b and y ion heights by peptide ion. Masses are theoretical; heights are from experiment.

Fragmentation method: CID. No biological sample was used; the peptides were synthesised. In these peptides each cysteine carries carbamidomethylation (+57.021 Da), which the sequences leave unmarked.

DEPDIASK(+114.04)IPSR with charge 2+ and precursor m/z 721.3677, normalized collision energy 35
245.077 <1%> b2
359.204 <36%> y3
457.157 <2%> b4
472.288 <17%> y4
542.269 <3%> b9^2
570.241 <9%> b5
590.796 <6%> b10^2
599.333 <100%> y10^2
641.278 <8%> b6
663.854 <3%> y11^2
714.426 <5%> y5
728.310 <1%> b7
801.458 <20%> y6
872.495 <27%> y7
970.448 <7%> b8
985.579 <4%> y8
1083.532 <25%> b9
1100.606 <1%> y9
1197.659 <3%> y10

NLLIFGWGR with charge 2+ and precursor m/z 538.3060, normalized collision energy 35
228.134 <24%> b2
232.140 <7%> y2
341.218 <67%> b3
418.220 <9%> y3
424.742 <4%> y7^2
454.302 <61%> b4
475.241 <32%> y4
481.285 <2%> y8^2
601.371 <20%> b5
622.310 <100%> y5
658.392 <5%> b6
735.394 <88%> y6
844.472 <10%> b7
848.478 <71%> y7
901.493 <2%> b8

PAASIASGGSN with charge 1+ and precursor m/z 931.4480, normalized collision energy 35
327.166 <3%> b4
334.136 <2%> y4
421.168 <8%> y5
440.250 <13%> b5
492.205 <27%> y6
511.287 <37%> b6
598.320 <21%> b7
605.289 <18%> y7
655.341 <16%> b8
692.321 <14%> y8
712.362 <17%> b9
763.358 <26%> y9
799.394 <100%> b10
834.395 <7%> y10

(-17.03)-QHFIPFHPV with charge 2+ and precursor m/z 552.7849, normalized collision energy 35
215.139 <2%> y2
249.098 <4%> b2
352.198 <2%> y3
396.167 <18%> b3
509.251 <69%> b4
596.319 <100%> y5
709.403 <4%> y6
856.472 <4%> y7
890.431 <4%> b7

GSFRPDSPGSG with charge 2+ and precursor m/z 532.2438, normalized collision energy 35
163.071 <2%> y2
317.146 <36%> y4
404.178 <7%> y5
422.701 <9%> b8^2
448.230 <16%> b4
451.212 <7%> b9^2
460.217 <5%> y9^2
494.728 <100%> b10^2
616.257 <15%> y7
660.310 <9%> b6
747.342 <57%> b7
772.358 <4%> y8
901.416 <11%> b9
919.427 <2%> y9

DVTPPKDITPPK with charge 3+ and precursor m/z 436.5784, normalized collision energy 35
215.103 <11%> b2
316.150 <4%> b3
341.218 <4%> y3
442.266 <1%> y4
484.258 <2%> b9^2
496.792 <22%> y9^2
547.316 <100%> y10^2

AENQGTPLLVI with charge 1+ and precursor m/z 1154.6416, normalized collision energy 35
443.188 <1%> b4
554.391 <48%> y5
601.258 <6%> b6
655.439 <4%> y6
698.310 <1%> b7
712.460 <3%> y7
811.394 <9%> b8
840.519 <4%> y8
924.479 <47%> b9
954.562 <8%> y9
1023.547 <100%> b10

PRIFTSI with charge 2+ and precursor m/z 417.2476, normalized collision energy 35
132.102 <20%> y1
219.134 <41%> y2
254.161 <13%> b2
257.660 <2%> b4^2
308.184 <7%> b5^2
320.182 <18%> y3
351.700 <38%> b6^2
367.245 <8%> b3
368.721 <3%> y6^2
467.250 <3%> y4
514.314 <33%> b4
580.334 <9%> y5
615.361 <64%> b5
702.393 <100%> b6
736.435 <2%> y6

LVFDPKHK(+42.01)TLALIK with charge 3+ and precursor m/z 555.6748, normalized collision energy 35
213.160 <6%> b2
414.781 <1%> y7^2
475.255 <3%> b4
483.311 <1%> y8^2
504.287 <1%> b8^2
595.885 <17%> y10^2
653.398 <5%> y11^2
658.450 <1%> y6
703.414 <1%> b12^2
726.932 <100%> y12^2
759.956 <2%> b13^2
776.466 <6%> y13^2

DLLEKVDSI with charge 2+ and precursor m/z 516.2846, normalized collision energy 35
219.134 <10%> y2
229.118 <59%> b2
300.174 <2%> b5^2
334.161 <5%> y3
342.202 <30%> b3
402.229 <23%> y7^2
433.229 <5%> y4
450.737 <29%> b8^2
458.771 <2%> y8^2
471.245 <16%> b4
561.324 <25%> y5
599.340 <4%> b5
690.367 <81%> y6
698.408 <12%> b6
803.451 <100%> y7
813.435 <17%> b7
900.467 <23%> b8

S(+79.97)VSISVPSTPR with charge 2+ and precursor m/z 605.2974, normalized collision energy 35
267.074 <3%> b2
272.172 <2%> y2
354.106 <2%> b3
467.190 <4%> b4
472.264 <1%> y9^2
521.798 <1%> y10^2
554.222 <2%> b5
557.304 <100%> y5
653.291 <9%> b6
656.373 <6%> y6
743.405 <20%> y7
856.489 <3%> y8
943.521 <3%> y9

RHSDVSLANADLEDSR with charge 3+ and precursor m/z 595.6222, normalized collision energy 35
175.119 <1%> y1
248.617 <2%> b4^2
262.151 <20%> y2
294.167 <3%> b2
298.151 <4%> b5^2
310.156 <3%> y5^2
341.667 <8%> b6^2
367.669 <2%> y6^2
377.178 <17%> y3
381.199 <1%> b3
398.209 <33%> b7^2
403.188 <2%> y7^2
433.728 <69%> b8^2
460.209 <13%> y8^2
490.749 <49%> b9^2
496.226 <33%> b4
506.221 <50%> y4
526.268 <92%> b10^2
552.270 <9%> y10^2
583.781 <100%> b11^2
619.305 <37%> y5
640.323 <60%> b12^2
645.320 <2%> y12^2
682.327 <18%> b6
704.844 <41%> b13^2
734.332 <91%> y6
746.350 <3%> y14^2
762.358 <35%> b14^2
795.411 <22%> b7
805.369 <35%> y7
866.448 <22%> b8
919.412 <44%> y8
980.491 <2%> b9
990.449 <14%> y9
1166.555 <1%> b11